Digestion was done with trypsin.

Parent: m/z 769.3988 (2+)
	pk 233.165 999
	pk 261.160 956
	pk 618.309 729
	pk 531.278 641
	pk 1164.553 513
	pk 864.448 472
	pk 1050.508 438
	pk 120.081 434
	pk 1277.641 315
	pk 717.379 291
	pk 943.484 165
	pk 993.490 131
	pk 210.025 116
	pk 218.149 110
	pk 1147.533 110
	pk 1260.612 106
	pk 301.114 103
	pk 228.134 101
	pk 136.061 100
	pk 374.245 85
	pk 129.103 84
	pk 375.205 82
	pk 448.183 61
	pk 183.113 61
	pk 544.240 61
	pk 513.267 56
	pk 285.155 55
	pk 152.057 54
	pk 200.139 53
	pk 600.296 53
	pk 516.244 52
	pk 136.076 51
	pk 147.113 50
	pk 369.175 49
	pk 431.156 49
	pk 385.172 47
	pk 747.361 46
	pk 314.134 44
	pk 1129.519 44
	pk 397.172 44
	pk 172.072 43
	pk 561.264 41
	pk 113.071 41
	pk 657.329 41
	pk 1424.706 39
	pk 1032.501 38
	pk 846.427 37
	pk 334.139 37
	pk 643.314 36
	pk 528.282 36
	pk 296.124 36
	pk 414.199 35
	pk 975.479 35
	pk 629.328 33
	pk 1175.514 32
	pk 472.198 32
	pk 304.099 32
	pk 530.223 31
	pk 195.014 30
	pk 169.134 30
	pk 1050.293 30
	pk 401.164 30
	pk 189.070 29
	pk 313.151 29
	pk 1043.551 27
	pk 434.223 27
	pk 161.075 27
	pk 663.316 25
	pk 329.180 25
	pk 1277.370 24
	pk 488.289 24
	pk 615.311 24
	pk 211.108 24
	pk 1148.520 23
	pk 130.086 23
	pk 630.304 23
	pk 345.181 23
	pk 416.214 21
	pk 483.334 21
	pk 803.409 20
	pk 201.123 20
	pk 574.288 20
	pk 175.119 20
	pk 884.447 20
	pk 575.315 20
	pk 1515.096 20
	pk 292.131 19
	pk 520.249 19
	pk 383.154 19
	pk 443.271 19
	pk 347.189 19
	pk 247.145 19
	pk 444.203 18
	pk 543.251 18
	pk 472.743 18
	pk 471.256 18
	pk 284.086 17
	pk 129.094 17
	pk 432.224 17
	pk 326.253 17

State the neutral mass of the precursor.
Neutral mass: 1536.783 Da; formula: (m/z − 1.00728) × 2.

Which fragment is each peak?
147.113 y1; 218.149 y2; 347.189 y3; 434.223 y4; 531.278 y5; 618.309 y6; 717.379 y7; 864.448 y8; 993.490 y9; 1050.508 y10; 1164.553 y11; 1277.641 y12; 1424.706 y13; 261.160 b2; 374.245 b3; 488.289 b4; 129.103 y1-18; 130.086 y1-17; 200.139 y2-18; 201.123 y2-17; 329.180 y3-18; 416.214 y4-18; 513.267 y5-18; 600.296 y6-18; 975.479 y9-18; 1032.501 y10-18; 1147.533 y11-17; 1260.612 y12-17; 471.256 b4-17; 528.282 b5-17; 657.329 b6-17; 803.409 b7-18; 233.165 a2; 172.072 int(NG); 228.134 int(LN); 247.145 int(FV); 285.155 int(LNG); 296.124 int(PSE-18); 301.114 int(NGE); 314.134 int(PSE); 334.139 int(GEF); 375.205 int(FLN); 385.172 int(PSEA); 401.164 int(SPSE); 414.199 int(LNGE); 432.224 int(FLNG); 448.183 int(NGEF); 120.081 imm F

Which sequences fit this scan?
IFLNGEFVSPSEAK (confidence 0.99)

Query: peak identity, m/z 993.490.
At m/z 993.490: y9, corresponding to the last 9 residues (EFVSPSEAK), charge 1+.

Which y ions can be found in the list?
y1, y2, y3, y4, y5, y6, y7, y8, y9, y10, y11, y12 and y13.

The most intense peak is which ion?
The peak at m/z 233.165 belongs to a2, i.e. the first 2 residues (IF), charge 1+, minus CO.